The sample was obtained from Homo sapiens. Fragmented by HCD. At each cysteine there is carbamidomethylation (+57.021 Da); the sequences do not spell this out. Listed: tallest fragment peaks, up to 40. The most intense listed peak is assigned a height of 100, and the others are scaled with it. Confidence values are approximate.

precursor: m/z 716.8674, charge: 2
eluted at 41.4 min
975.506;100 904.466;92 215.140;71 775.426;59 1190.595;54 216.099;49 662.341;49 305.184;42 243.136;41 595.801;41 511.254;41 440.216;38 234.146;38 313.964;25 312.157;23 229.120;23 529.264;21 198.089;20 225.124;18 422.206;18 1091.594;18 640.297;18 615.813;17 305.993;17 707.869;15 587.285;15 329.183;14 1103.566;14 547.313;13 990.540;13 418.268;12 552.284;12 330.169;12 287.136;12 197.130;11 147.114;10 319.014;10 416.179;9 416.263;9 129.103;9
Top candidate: Q(deam)LSQAELDELASK 0.99
Source protein: EF-hand domain-containing protein 1 (EFHC1, Q5JVL4)
Protein positions: 56-68
Annotated peaks:
y(1) 147.114
y(2) 234.146
y(3) 305.184
y(4) 418.268
y(5) 547.313
y(6) 662.341
y(7) 775.426
y(8) 904.466
y(9) 975.506
y(10) 1103.566
y(10)^2 552.284
y(11) 1190.595
y(11)^2 595.801
b(2) 243.136
b(3) 330.169
b(5) 529.264
y(1)-H2O 129.103
y(11)-NH3^2 587.285
b(2)-H2O 225.124
b(3)-H2O 312.157
b(4)-H2O 440.216
b(5)-H2O 511.254
b(6)-H2O 640.297
a(2) 215.140
precursor-H2O^2 707.869
internal SQ-H2O 198.089
internal SQ 216.099
internal LD 229.120
internal SQA 287.136
internal LSQ 329.183
internal SQAE 416.179